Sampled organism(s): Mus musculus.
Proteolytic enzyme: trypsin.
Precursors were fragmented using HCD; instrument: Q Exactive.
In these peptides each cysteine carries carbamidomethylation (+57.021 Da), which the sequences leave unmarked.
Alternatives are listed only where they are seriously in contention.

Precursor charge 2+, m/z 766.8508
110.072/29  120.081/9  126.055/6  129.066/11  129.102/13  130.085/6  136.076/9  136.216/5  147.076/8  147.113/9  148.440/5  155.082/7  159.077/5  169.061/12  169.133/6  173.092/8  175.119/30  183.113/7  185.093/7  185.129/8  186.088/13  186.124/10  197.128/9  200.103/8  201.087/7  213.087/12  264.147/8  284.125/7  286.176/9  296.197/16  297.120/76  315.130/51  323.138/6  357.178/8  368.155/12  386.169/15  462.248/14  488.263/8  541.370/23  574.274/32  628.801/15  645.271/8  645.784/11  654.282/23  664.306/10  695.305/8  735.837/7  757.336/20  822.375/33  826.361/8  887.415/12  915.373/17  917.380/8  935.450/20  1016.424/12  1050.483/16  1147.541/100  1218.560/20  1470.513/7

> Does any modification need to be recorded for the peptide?
None to report.

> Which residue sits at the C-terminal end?
R (arginine).

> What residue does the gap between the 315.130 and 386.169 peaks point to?
Measured gap 71.039 versus residue mass 71.037: a match to alanine (A).

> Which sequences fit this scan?
#1 EGQAPDLGTSDWTR (99%)

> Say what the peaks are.
a2 159.077
b2-H2O 169.061
y1 175.119
internal PD-CO 185.093
internal GQ 186.088
internal QA 200.103
internal PD 213.087
internal APD 284.125
b3-H2O 297.120
b3 315.130
b4-H2O 368.155
b4 386.169
y3 462.248
y10^2+ 574.274
y5 664.306
y7 822.375
y8 935.450
y9 1050.483
y10 1147.541

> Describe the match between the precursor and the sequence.
Theoretical m/z 766.8524; mass error -2.1 ppm.